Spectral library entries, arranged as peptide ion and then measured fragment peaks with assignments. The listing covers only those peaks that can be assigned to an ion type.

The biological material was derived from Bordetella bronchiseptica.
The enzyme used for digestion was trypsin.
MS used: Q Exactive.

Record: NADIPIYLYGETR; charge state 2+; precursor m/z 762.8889
```
136.076=0.166 <imm(Y)>
158.093=0.181 <a2>
169.061=0.241 <b2-NH3>
175.119=0.148 <y1>
183.149=0.126 <internal-IP-CO>
186.087=1.000 <b2>
187.072=0.026 <internal-AD>
201.124=0.084 <internal-DI-CO>
211.144=0.089 <internal-IP>
229.119=0.026 <internal-DI>
259.139=0.033 <y2-NH3>
276.166=0.100 <y2>
283.104=0.072 <b3-H2O>
284.088=0.093 <b3-NH3>
301.114=0.595 <b3>
374.210=0.081 <internal-PIY>
386.205=0.032 <a4>
414.196=0.051 <b4>
462.232=0.047 <y4>
487.290=0.037 <internal-IPIY>
625.293=0.093 <y5>
738.379=0.064 <y6>
901.443=0.142 <y7>
1014.524=0.028 <y8>
1111.578=0.839 <y9>
1224.671=0.039 <y10>
1339.689=0.062 <y11>
```
Chance of being right: 99%

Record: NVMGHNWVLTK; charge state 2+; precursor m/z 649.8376
```
104.053=0.112 <imm(M)>
110.072=0.162 <imm(H)>
129.102=0.241 <y1-H2O>
130.086=0.170 <y1-NH3>
147.113=0.276 <y1>
186.124=1.000 <a2>
195.088=0.070 <internal-GH>
214.119=0.356 <b2>
230.150=0.071 <y2-H2O>
248.161=0.327 <y2>
252.110=0.055 <internal-HN>
301.130=0.052 <internal-NW>
309.130=0.068 <internal-GHN>
326.128=0.047 <internal-MGH>
345.161=0.039 <b3>
361.245=0.121 <y3>
400.196=0.038 <internal-NWV>
440.169=0.060 <internal-MGHN>
460.313=0.051 <y4>
495.211=0.042 <internal-GHNW>
539.242=0.042 <b5>
543.282=0.043 <y9(2+)>
646.393=0.054 <y5>
653.282=0.057 <b6>
760.437=0.085 <y6>
811.368=0.035 <a7>
839.369=0.088 <b7>
897.498=0.046 <y7>
921.405=0.047 <b8-NH3>
938.430=0.077 <b8>
954.516=0.117 <y8>
1085.556=0.123 <y9>
```
Chance of being right: 99%

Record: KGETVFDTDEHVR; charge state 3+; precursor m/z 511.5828
```
102.056=0.199 <imm(E)>
110.072=0.467 <imm(H)>
120.081=1.000 <imm(F)>
158.093=0.058 <y1-NH3>
159.077=0.159 <internal-GE-CO>
169.098=0.073 <b2-NH3>
173.129=0.156 <internal-TV-CO>
175.119=0.506 <y1>
186.124=0.059 <b2>
187.072=0.140 <internal-GE>
199.071=0.050 <internal-DT-H2O>
201.124=0.102 <internal-TV>
217.082=0.075 <internal-DT>
263.103=0.054 <internal-FD>
270.108=0.094 <internal-GET-H2O>
274.187=0.161 <y2>
288.119=0.082 <internal-GET>
315.166=0.056 <b3>
398.203=0.072 <b4-H2O>
411.245=0.232 <y3>
416.213=0.057 <b4>
497.274=0.088 <b5-H2O>
515.285=0.126 <b5>
522.279=0.063 <y4-H2O>
540.289=0.181 <y4>
655.315=0.198 <y5>
756.365=0.144 <y6>
777.380=0.076 <b7>
871.387=0.132 <y7>
1018.457=0.098 <y8>
```
Chance of being right: 99%

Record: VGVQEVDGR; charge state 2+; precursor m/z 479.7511
```
101.071=0.254 <imm(Q)>
102.056=0.322 <imm(E)>
112.087=0.174 <imm(R-NH3)>
129.102=0.927 <a2>
157.097=0.378 <b2>
158.092=0.153 <y1-NH3>
175.119=0.530 <y1>
201.124=0.143 <internal-EV-CO>
228.134=0.119 <internal-VQ>
229.117=0.093 <internal-EV>
232.141=1.000 <y2>
256.165=0.085 <b3>
258.109=0.094 <internal-QE>
285.156=0.074 <internal-GVQ>
343.167=0.093 <y6-H2O(2+)>
347.167=0.260 <y3>
446.235=0.327 <y4>
513.265=0.076 <b5>
557.269=0.074 <y5-H2O>
575.279=0.514 <y5>
685.331=0.092 <y6-H2O>
686.312=0.288 <y6-NH3>
703.338=0.568 <y6>
802.411=0.111 <y7>
859.429=0.484 <y8>
```
Chance of being right: 99%

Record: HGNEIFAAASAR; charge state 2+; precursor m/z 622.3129
```
102.056=0.052 <imm(E)>
110.072=1.000 <imm(H)>
112.087=0.050 <imm(R-NH3)>
120.081=0.182 <imm(F)>
158.092=0.066 <y1-NH3>
159.076=0.030 <internal-AS>
167.093=0.072 <a2>
175.119=0.337 <y1>
195.088=0.289 <b2>
246.156=0.060 <y2>
290.150=0.038 <internal-FAA>
291.121=0.076 <b3-H2O>
309.129=0.042 <b3>
316.163=0.031 <y3-NH3>
438.174=0.086 <b4>
458.233=0.028 <y5-NH3>
475.263=0.036 <y5>
551.253=0.037 <b5>
613.305=0.035 <prec-H2O(2+)>
693.369=0.165 <y7>
935.499=0.038 <y9>
1049.537=0.124 <y10>
1106.564=0.231 <y11>
```
Chance of being right: 99%